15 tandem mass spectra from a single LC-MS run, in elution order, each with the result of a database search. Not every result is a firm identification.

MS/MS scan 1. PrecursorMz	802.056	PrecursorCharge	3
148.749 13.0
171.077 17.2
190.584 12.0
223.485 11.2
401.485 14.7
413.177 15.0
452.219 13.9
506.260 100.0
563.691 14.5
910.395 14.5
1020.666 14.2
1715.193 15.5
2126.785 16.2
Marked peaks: b2-H2O 171.077; b4 413.177; b8++ 452.219; y6 506.260
Proposed peptide: TSSHSKQFVTSSTTFN(deam)RGGSASK at M+1
P(correct): 55%
Could also be: n/a

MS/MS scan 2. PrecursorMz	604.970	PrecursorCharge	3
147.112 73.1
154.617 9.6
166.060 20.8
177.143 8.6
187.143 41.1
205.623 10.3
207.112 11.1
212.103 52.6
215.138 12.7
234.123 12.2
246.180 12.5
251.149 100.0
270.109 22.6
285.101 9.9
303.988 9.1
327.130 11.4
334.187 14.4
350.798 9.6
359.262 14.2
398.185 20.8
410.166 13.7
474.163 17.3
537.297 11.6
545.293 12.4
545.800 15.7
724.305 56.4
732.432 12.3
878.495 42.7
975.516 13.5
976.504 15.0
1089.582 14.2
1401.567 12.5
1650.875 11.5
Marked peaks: y1 147.112; PN internal 212.103; y2 246.180; b2 251.149; PGD internal 270.109; HM(ox) internal 285.101; DPN internal 327.130; b3-CH4SO 334.187; y3 359.262; b3 398.185; y9++ 545.293; y9++ 13C 545.800; b7 724.305; y7 878.495; y8-NH3 975.516; y9 1089.582
Proposed peptide: LHM(ox)GPGDPNFDEKLVK
P(correct): 90%
Could also be: n/a
Elemental formula: C80H125N21O25S
Peptide ends: one end was not made by the enzyme

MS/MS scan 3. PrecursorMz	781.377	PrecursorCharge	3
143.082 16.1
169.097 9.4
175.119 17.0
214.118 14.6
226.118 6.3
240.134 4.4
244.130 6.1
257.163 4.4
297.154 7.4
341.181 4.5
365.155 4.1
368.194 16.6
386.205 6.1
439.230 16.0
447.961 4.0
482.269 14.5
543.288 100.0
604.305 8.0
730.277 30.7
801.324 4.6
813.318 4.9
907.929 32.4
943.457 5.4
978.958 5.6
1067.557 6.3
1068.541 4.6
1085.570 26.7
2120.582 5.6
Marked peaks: b2 143.082; AP internal 169.097; y1 175.119; b3 214.118; APG internal 226.118; AAP internal 240.134; AAT internal 244.130; AAPG internal 297.154; TAAP internal 341.181; b5-H2O 368.194; b5 386.205; b6-H2O 439.230; DPRL internal 482.269; y9++ 543.288; y5 604.305; y18++ 907.929; y19++ 943.457; y20++ 978.958; y9-H2O 1067.557; y9-NH3 1068.541; y9 1085.570
Proposed peptide: AAAATAAPGGSGAGMDPRLDQETAR
P(correct): 90%
Could also be: n/a
Elemental formula: C94H156N32O36S
From protein: Phosphoglucomutase 2 (PGM2, A0A3Q2GWI8)
Peptide ends: one end was not made by the enzyme

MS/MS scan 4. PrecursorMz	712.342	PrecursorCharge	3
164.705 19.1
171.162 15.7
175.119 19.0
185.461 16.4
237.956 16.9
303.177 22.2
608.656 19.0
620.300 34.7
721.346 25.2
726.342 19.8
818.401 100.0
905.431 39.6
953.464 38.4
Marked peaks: y1 175.119; y2 303.177; y5 620.300; y6 721.346; b7 726.342; y7 818.401; y8 905.431; b9 953.464
Proposed peptide: LTSESHANIFESPTTSEQR at M+1
P(correct): 90%
Could also be: n/a
Elemental formula: C89H140N26O35
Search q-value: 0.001
From protein: Lipopolysaccharide-responsive and beige-like anchor protein (LRBA, F6R9A3)

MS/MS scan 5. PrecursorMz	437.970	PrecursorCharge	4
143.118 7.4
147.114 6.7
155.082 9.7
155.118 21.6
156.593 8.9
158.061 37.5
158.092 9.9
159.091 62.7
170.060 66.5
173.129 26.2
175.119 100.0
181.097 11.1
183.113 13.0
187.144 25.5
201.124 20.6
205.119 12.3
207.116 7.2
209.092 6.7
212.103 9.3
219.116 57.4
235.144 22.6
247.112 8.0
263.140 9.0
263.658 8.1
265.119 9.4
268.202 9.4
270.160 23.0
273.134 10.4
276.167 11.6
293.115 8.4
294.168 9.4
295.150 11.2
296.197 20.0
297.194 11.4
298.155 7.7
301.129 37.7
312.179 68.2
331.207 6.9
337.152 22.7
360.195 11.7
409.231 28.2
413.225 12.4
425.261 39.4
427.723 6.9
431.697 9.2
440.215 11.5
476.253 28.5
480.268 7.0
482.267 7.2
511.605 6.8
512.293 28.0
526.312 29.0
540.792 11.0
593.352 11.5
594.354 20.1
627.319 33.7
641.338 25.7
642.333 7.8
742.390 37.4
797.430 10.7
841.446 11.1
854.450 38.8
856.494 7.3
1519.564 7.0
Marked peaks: y2++ 156.593; b2++ 158.092; imm(W) 159.091; y1 175.119; y4++ 263.658; y2-H2O 294.168; y2-NH3 295.150; b2-NH3 298.155; y2 312.179; y3 425.261; y4 526.312; y5 641.338; y6 742.390; y7 841.446
Proposed peptide: WKYHYEVTDTLHR at M+1
P(correct): 99%
Could also be: n/a
Elemental formula: C81H114N22O22
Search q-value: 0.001
From protein: Beta-1,3-galactosyl-O-glycosyl-glycoprotein beta-1,6-N-acetylglucosaminyltransferase 3 (GCNT3, F7A6K3)

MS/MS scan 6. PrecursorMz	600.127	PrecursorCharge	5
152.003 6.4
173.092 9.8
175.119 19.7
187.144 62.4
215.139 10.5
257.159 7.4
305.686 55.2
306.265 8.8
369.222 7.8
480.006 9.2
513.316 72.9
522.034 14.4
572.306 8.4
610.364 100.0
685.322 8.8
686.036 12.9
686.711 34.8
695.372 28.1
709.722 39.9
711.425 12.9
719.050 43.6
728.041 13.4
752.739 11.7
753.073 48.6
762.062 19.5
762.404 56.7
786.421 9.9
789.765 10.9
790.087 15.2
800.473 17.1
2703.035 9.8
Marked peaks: AT internal 173.092; y1 175.119; y4++ 257.159; y5++ 305.686; y4 513.316; y5 610.364; y18+++ 686.036; b19+++ 695.372; y6 711.425; b20+++ 719.050; b21+++ 762.062; y20+++ 762.404
Proposed peptide: RAAALRATQEELQHRPSPAAETPPLQR at M+2
P(correct): 90%
Could also be: n/a
Elemental formula: C127H212N44O40
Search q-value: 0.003
From protein: Epidermal growth factor receptor kinase substrate 8-like protein 1 (EPS8L1, A0A9L0RE96)

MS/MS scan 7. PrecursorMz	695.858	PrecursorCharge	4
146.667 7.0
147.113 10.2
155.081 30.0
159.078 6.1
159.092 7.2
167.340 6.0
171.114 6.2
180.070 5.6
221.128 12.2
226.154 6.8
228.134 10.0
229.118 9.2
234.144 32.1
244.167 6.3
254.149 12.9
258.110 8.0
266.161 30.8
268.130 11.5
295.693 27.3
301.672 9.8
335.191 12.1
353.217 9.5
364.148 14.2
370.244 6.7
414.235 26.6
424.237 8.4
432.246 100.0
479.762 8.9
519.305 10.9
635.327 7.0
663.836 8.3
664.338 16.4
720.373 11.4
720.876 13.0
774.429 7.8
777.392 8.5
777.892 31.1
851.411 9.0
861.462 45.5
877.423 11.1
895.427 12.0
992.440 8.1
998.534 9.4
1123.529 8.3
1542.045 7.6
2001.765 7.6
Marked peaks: y1 147.113; PG internal 155.081; GT internal 159.078; y3-H2O++ 159.092; LG internal 171.114; KP internal 226.154; VQ internal 228.134; DL internal 229.118; y2 234.144; PGV internal 254.149; QE internal 258.110; b2 266.161; y3 335.191; PGVV internal 353.217; TFD internal 364.148; y4-H2O 414.235; y4 432.246; b9-H2O++ 479.762; b5 519.305; y13++ 635.327; y14++ 663.836; y14++ 13C 664.338; y15++ 720.373; y15++ 13C 720.876; y8 774.429; y16++ 777.892; y17++ 851.411; y9 861.462; y10 998.534
Proposed peptide: HKPGVVQETTFDLGGDVHSGTALPTSK at M+2
P(correct): 99%
Could also be: n/a
Elemental formula: C121H192N34O41
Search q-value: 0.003
From protein: Afadin (AFDN, A0A3Q2L1F7)

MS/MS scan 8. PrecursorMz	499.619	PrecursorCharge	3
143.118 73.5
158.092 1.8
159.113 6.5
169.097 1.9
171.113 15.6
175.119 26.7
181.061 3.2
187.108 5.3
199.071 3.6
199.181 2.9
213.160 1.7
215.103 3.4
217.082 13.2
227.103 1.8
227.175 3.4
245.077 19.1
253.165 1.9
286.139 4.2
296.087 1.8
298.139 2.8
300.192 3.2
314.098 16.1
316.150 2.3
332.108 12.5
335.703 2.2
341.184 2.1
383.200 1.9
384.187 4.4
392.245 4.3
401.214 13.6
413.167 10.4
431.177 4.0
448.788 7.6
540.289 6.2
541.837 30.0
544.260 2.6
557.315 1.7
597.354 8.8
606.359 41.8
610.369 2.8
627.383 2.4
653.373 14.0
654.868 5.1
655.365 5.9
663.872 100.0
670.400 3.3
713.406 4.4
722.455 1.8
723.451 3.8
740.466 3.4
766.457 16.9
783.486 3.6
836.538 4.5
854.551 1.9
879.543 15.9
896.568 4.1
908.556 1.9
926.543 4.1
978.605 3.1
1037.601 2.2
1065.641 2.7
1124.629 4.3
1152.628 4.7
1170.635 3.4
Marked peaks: b3++ 158.092; y1 175.119; b7++ 335.703; b8++ 392.245; b6-NH3 540.289; b6 557.315; b7-NH3 653.373; b7 670.400; b8-NH3 766.457; b8 783.486
Proposed peptide: RASGGKLIFYDLR at M+1
P(correct): 60%
Could also be: n/a

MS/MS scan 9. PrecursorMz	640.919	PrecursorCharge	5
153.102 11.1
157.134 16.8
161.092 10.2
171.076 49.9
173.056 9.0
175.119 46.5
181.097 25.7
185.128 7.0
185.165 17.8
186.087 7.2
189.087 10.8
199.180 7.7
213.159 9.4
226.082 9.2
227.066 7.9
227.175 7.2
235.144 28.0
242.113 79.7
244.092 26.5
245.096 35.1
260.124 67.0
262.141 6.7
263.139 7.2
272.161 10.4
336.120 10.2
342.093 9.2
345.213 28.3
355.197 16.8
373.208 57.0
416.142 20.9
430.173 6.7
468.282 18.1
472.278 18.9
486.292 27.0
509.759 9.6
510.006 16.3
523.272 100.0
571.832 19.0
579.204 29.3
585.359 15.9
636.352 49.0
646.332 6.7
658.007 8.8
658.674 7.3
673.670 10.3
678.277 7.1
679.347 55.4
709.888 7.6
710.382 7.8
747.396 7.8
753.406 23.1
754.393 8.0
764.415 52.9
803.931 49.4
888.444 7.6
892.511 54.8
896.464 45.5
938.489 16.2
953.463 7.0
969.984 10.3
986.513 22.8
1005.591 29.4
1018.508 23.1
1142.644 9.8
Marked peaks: AL-CO internal 157.134; a2 161.092; b2-H2O 171.076; GD internal 173.056; y1 175.119; AL internal 185.128; IV-CO internal 185.165; GQ internal 186.087; b2 189.087; LI-CO internal 199.180; IV internal 213.159; LI internal 227.175; VY-CO internal 235.144; b3-H2O 242.113; DQ internal 244.092; PM(ox) internal 245.096; b3 260.124; y4++ 262.141; VY internal 263.139; SAL internal 272.161; YGD internal 336.120; a4 345.213; b4-H2O 355.197; b4 373.208; GDQD internal 416.142; PM(ox)GQ internal 430.173; b5-H2O 468.282; b5 486.292; y4 523.272; y9++ 571.832; b6 585.359; y5 636.352; y17+++ 679.347; y11++ 709.888; y6-NH3 747.396; y12++ 753.406; y6 764.415; y13++ 803.931; y7 892.511; y15++ 896.464; y16++ 969.984; y17-CH4SO++ 986.513; y8 1005.591; y17++ 1018.508; y9 1142.644
Proposed peptide: TSALIVYGDQDPM(ox)GQTSFEHLKQLPNHR at M+2
P(correct): 98%
Could also be: n/a
Elemental formula: C139H216N40O45S
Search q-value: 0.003
From protein: Abhydrolase domain containing 14B (ABHD14B, A0A9L0TRM9)

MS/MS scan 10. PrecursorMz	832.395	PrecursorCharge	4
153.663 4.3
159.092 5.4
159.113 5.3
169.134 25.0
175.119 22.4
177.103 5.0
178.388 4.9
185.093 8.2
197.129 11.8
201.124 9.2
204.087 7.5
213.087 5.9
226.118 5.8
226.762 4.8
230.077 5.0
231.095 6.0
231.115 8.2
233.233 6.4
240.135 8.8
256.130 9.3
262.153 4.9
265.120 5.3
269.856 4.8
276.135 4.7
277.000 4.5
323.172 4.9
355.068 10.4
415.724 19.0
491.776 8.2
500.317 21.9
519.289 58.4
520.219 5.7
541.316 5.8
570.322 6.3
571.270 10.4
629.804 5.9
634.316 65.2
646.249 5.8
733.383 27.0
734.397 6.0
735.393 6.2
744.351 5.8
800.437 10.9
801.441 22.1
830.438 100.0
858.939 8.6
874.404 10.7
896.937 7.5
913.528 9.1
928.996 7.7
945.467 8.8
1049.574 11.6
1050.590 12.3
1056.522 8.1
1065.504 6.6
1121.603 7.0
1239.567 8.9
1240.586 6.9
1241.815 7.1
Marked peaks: PV-CO internal 169.134; y1 175.119; DP-CO internal 185.093; PV internal 197.129; TV internal 201.124; DP internal 213.087; DN internal 230.077; y2 262.153; YT internal 265.120; b2 276.135; y8++ 415.724; y5 519.289; y6 634.316; b6-H2O 646.249; y7 733.383; y8 830.438; b8-NH3 874.404; y9 945.467; b18++ 1065.504; b21-NH3++ 1239.567
Proposed peptide: QFSEGDKVYTVEKIDNFEYSDPVDGSISR at M+2
P(correct): 90%
Could also be: n/a
Elemental formula: C146H218N36O53
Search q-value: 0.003
From protein: Phosphoglucomutase-1 (PGM1, F6X8Q2)

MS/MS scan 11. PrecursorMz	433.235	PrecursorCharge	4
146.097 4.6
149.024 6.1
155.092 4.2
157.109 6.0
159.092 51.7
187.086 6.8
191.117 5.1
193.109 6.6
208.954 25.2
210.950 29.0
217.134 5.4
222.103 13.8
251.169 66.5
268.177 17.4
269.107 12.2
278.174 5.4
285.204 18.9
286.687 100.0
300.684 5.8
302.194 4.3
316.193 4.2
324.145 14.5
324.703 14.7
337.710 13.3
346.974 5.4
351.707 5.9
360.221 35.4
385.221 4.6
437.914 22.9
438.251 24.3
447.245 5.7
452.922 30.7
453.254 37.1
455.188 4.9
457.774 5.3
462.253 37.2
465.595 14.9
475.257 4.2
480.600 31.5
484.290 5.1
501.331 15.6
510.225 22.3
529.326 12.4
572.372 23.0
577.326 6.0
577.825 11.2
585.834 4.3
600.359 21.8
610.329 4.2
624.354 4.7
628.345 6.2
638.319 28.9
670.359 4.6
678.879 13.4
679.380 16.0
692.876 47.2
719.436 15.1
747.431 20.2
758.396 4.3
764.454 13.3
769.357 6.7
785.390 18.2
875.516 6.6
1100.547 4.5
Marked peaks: nothing assigned
Proposed peptide: no peptide assigned

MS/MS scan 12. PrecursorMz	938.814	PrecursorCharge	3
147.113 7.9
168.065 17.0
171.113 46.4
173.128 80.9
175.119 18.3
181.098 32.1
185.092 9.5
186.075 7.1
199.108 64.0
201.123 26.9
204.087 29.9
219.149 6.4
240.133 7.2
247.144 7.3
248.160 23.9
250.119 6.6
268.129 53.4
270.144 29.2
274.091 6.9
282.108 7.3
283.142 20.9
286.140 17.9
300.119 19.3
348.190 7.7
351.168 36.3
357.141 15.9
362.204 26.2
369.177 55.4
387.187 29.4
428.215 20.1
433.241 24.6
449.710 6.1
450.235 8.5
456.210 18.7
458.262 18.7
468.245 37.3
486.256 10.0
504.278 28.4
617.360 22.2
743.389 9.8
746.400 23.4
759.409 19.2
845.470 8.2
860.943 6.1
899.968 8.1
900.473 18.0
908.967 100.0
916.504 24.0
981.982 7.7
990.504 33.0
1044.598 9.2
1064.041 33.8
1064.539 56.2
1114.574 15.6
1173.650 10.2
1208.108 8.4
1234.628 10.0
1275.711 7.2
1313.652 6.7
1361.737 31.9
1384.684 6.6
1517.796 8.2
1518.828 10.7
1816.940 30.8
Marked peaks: y1 147.113; AV internal 171.113; a2 173.128; PT-H2O internal 181.098; PS internal 185.092; PT internal 199.108; b2 201.123; VF-CO internal 219.149; VF internal 247.144; y2 248.160; PTS-H2O internal 268.129; PSD-H2O internal 282.108; PTS internal 286.140; PSD internal 300.119; TVF internal 348.190; PSDG internal 357.141; y3 362.204; PTST internal 387.187; y4 433.241; PSDGV internal 456.210; a5 458.262; b5-H2O 468.245; b5 486.256; y5 504.278; y6 617.360; y7 746.400; y15++ 759.409; y8 845.470; y18-H2O++ 899.968; y18-H2O++ 13C 900.473; y18++ 908.967; y9 916.504; y19-NH3++ 981.982; y19++ 990.504; y10 1044.598; y20++ 1064.041; y20++ 13C 1064.539; y11 1173.650; y13 1361.737; y15 1517.796; y18 1816.940
Proposed peptide: SIPTSTVFYPSDGVSTEKAVELAANTK at M+2
P(correct): 98%
Could also be: n/a
Elemental formula: C124H198N30O44
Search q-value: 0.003

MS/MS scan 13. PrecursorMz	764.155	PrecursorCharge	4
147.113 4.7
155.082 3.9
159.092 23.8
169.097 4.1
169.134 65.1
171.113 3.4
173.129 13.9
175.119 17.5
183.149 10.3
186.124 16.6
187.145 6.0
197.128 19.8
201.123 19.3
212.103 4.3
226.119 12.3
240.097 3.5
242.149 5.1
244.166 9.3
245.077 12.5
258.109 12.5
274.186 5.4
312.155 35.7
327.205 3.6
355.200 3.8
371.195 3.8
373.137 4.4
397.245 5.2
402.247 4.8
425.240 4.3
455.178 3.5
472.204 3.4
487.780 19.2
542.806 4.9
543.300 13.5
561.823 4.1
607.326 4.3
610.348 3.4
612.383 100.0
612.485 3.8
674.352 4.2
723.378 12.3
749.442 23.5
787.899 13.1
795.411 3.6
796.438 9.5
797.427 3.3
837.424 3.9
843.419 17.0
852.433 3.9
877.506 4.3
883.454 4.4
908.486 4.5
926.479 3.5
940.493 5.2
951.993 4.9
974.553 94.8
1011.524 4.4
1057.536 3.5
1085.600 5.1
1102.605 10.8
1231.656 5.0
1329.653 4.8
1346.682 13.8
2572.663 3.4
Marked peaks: GP internal 155.082; imm(W) 159.092; a2 169.134; LG internal 171.113; LS-CO internal 173.129; y1 175.119; GK internal 186.124; b2 197.128; LS internal 201.123; QP internal 226.119; QE-H2O internal 240.097; LQ internal 242.149; DE internal 245.077; QE internal 258.109; y2 274.186; b3 312.155; SGPL internal 355.200; LQE internal 371.195; DEQ internal 373.137; a4 397.245; y3 402.247; b4 425.240; QEVD internal 472.204; y8++ 487.780; y9-NH3++ 543.300; y10-H2O++ 607.326; y5 612.383; y12++ 723.378; y6 749.442; y13++ 787.899; b15-H2O++ 795.411; b7 796.438; y14-NH3++ 843.419; y7 877.506; b9 940.493; y16++ 951.993; y8 974.553; y9 1102.605; y10 1231.656; y11-NH3 1329.653; y11 1346.682
Proposed peptide: PVDLGKWSGPLSLQEVDEQPQHPLQVR at M+1
P(correct): 99%
Could also be: n/a
Elemental formula: C136H214N38O42
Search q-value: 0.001
From protein: Phosphatidylethanolamine-binding protein 1 (PEBP1, A0A9L0SYJ1)

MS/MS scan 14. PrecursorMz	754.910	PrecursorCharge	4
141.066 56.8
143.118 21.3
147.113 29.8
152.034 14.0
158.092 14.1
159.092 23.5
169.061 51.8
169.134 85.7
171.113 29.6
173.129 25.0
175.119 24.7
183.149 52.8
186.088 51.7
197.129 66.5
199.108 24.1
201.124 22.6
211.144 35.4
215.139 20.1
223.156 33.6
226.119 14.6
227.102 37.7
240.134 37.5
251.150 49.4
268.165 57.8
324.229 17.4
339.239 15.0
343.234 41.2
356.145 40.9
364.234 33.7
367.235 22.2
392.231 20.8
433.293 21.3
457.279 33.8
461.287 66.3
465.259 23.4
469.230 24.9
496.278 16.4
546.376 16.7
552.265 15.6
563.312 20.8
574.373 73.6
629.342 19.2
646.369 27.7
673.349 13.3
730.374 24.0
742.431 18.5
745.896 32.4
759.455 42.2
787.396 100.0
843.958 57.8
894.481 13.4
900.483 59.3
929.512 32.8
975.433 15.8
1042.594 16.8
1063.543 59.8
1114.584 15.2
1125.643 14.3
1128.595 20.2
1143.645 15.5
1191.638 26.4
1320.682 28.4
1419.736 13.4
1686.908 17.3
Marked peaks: y1 147.113; a2 158.092; b2-NH3 169.061; b2 186.088; PVA internal 268.165; PIL internal 324.229; y3 343.234; PEE internal 356.145; ILH internal 364.234; PVAV internal 367.235; y4 457.279; PILH internal 461.287; IPEE internal 469.230; PVAVE internal 496.278; PILHI internal 574.373; b6-NH3 629.342; b6 646.369; y6 673.349; y7 730.374; b7-NH3 742.431; y14++ 745.896; b7 759.455; y8 787.396; y16++ 843.958; y17++ 894.481; y9 900.483; y10 1063.543; b10 1114.584; y21++ 1128.595; y11 1191.638; y12 1320.682; y16 1686.908
Proposed peptide: ANPILHIPEELTPVAVEKYLGGTDNPVK at M+2
P(correct): 99%
Could also be: n/a
Elemental formula: C137H220N34O42
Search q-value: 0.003
From protein: Carboxylic ester hydrolase (LOC100050685, A0A9L0SFT5)

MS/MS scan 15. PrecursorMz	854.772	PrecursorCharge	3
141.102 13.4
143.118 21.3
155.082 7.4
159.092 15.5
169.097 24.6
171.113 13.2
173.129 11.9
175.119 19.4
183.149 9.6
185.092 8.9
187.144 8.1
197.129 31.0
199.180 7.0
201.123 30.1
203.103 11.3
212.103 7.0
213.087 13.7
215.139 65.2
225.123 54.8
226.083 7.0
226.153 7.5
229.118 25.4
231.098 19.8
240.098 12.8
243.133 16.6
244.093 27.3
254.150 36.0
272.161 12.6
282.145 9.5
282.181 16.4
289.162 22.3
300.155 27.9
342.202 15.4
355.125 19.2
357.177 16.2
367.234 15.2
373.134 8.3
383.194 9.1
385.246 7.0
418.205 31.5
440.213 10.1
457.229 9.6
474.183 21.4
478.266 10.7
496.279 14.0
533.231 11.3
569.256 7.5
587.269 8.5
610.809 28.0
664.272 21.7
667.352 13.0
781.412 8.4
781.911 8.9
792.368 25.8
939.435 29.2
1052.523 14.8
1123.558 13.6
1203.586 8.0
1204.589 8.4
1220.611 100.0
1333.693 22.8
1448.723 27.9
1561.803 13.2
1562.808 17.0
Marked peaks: PA-CO internal 141.102; LG-CO internal 143.118; PA internal 169.097; LG internal 171.113; y1 175.119; DI-CO internal 201.123; TE-CO internal 203.103; TE-H2O internal 213.087; a2 215.139; b2-H2O 225.123; DI internal 229.118; TE internal 231.098; b2 243.133; QD internal 244.093; a3 272.161; b3-H2O 282.145; LPA internal 282.181; y2 289.162; b3 300.155; DII internal 342.202; EQD-H2O internal 355.125; QDI internal 357.177; EQD internal 373.134; LGLT internal 385.246; y3 418.205; DIID internal 457.229; TEQD internal 474.183; b5-H2O 496.279; y4 533.231; y10++ 610.809; y5 664.272; y11++ 667.352; y13++ 781.412; y13++ 13C 781.911; y6 792.368; y7 939.435; y8 1052.523; y9 1123.558; y10-NH3 1203.586; y10-NH3 13C 1204.589; y10 1220.611; y11 1333.693; y12 1448.723; y13 1561.803; y13 13C 1562.808
Proposed peptide: ELGLTEQDIIDLPALFKMDENR at M+2
P(correct): 99%
Could also be: n/a
Elemental formula: C112H182N28O38S
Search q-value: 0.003
From protein: Peptidyl arginine deiminase 2 (PADI2, F6ZCA4)

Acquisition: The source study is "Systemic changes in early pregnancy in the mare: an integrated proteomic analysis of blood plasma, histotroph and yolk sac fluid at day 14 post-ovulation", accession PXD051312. Species sampled: Equus caballus. The peptides come from proteins digested with trypsin. The technique used to fragment the peptides was HCD.